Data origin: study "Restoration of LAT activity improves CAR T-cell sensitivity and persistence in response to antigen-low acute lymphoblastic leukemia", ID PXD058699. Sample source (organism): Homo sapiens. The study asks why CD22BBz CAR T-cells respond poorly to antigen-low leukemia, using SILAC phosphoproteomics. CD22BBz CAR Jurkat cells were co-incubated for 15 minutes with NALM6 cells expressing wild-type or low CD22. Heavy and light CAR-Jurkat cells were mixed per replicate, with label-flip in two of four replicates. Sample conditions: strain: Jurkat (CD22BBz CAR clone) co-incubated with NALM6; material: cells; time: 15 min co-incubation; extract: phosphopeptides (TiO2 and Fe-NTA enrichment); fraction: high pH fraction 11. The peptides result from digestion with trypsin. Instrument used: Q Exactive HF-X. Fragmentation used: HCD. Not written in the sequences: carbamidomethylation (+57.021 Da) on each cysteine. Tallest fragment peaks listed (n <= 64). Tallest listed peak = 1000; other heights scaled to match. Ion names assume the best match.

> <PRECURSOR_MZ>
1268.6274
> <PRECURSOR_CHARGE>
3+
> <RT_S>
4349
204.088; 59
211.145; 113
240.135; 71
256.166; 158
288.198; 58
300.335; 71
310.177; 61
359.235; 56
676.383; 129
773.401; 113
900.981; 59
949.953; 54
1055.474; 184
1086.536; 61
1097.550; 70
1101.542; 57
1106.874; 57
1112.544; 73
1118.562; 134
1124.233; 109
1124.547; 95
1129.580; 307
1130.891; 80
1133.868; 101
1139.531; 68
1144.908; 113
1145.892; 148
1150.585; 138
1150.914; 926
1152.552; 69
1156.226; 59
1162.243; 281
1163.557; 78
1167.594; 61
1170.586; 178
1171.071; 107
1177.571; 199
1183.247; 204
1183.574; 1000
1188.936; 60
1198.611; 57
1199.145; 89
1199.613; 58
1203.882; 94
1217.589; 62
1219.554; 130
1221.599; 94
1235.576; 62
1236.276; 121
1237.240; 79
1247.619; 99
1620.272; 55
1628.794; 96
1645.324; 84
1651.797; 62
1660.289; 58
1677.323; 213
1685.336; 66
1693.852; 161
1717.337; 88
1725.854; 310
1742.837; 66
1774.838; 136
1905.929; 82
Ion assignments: 256.166 (b3), 288.198 (y2), 359.235 (y3), 900.981 (b16-H3PO4++), 949.953 (b16++), 1177.571 (b11-H2O), 1183.574 (y32+++), 1198.611 (y23-H3PO4++), 1217.589 (b22-H2O++), 1247.619 (y23++), 1620.272 (y29-H2O++), 1628.794 (y30-H3PO4++), 1677.323 (y31-H3PO4++), 1717.337 (y31-H2O++), 1725.854 (y32-H3PO4++), 1742.837 (y32-CH4SO++), 1774.838 (y32++), 1905.929 (y19)
Possible peptides:
1) AAIPPPVYEEQDR[Label:13C(6)]PR[Label:13C(6)]S[Phospho]PTGPSNSFLANM[Oxidation]GGTVAHK[Label:2H(4)], probability 45%
2) AAIPPPVYEEQDR[Label:13C(6)]PR[Label:13C(6)]SPTGPSNS[Phospho]FLANM[Oxidation]GGTVAHK[Label:2H(4)], probability 5%
3) AAIPPPVYEEQDR[Label:13C(6)]PR[Label:13C(6)]SPTGPSNSFLANM[Oxidation]GGT[Phospho]VAHK[Label:2H(4)], probability 5%